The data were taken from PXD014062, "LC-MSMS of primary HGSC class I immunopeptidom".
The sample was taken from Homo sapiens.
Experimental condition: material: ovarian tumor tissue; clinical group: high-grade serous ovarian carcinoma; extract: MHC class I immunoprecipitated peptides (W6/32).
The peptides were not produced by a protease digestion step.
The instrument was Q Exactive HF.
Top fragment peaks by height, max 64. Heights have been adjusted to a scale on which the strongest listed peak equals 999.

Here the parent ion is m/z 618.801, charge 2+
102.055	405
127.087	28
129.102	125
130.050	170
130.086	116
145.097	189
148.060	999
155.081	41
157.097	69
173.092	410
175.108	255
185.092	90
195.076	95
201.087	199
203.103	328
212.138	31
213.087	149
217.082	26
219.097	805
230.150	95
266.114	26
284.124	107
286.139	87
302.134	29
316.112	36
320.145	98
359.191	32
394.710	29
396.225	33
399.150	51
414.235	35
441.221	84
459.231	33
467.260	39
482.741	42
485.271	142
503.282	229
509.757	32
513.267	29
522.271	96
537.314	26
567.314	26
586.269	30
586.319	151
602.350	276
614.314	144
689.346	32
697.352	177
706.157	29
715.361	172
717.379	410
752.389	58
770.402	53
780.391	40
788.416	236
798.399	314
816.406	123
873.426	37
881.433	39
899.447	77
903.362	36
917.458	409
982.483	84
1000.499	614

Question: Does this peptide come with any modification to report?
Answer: Nope.

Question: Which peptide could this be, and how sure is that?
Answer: TTTKAVDAETAE, 99%

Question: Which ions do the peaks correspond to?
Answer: [(102.055, "immonium E"), (130.050, "y1-H2O"), (145.097, "internal TA-CO"), (148.060, "y1"), (155.081, "internal TA-H2O"), (173.092, "internal TA"), (175.108, "a2"), (185.092, "b2-H2O"), (201.087, "y2-H2O"), (203.103, "b2"), (212.138, "internal TK-H2O"), (219.097, "y2"), (230.150, "internal TK"), (286.139, "b3-H2O"), (302.134, "y3-H2O"), (316.112, "internal DAE"), (320.145, "y3"), (359.191, "b7^2"), (394.710, "b8^2"), (414.235, "b4-H2O"), (459.231, "b9^2"), (485.271, "b5-H2O"), (503.282, "b5"), (509.757, "b10^2"), (602.350, "b6"), (717.379, "b7"), (770.402, "b8-H2O"), (788.416, "b8"), (899.447, "b9-H2O"), (917.458, "b9"), (1000.499, "b10-H2O")]

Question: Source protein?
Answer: Immunoglobulin G-binding protein G (spg, P06654, Streptococcus sp.), residues 312 to 323.